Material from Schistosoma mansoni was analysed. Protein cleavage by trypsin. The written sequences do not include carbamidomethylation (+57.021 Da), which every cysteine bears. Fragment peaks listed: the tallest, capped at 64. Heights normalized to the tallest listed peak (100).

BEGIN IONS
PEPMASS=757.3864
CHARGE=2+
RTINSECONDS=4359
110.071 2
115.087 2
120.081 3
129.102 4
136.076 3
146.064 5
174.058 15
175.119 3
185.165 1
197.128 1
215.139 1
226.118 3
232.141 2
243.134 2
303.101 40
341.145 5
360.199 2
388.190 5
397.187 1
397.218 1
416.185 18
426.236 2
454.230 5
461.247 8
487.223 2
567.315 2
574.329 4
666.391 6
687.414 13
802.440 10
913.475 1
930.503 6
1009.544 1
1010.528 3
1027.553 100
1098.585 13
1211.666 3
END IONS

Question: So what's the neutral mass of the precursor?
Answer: Mass (neutral) 1512.758 Da, computed as (m/z − 1.00728) × 2.

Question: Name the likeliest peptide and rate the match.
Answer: (+42.01)-MELAPQDLITQGR, very high, 99%

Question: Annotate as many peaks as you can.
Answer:
* 175.119 = y1
* 232.141 = y2
* 360.199 = y3
* 461.247 = y4
* 574.329 = y5
* 687.414 = y6
* 802.440 = y7
* 930.503 = y8
* 1027.553 = y9
* 1098.585 = y10
* 1211.666 = y11
* 174.058 = b1
* 303.101 = b2
* 416.185 = b3
* 487.223 = b4
* 913.475 = y8-NH3
* 1009.544 = y9-H2O
* 1010.528 = y9-NH3
* 146.064 = a1
* 388.190 = a3
* 197.128 = IT-H2O internal
* 215.139 = IT internal
* 226.118 = PQ internal
* 243.134 = EL internal
* 341.145 = PQD internal
* 454.230 = PQDL internal
* 567.315 = PQDLI internal

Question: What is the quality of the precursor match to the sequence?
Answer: The calculated m/z comes out at 757.3876, for an error of -1.6 ppm.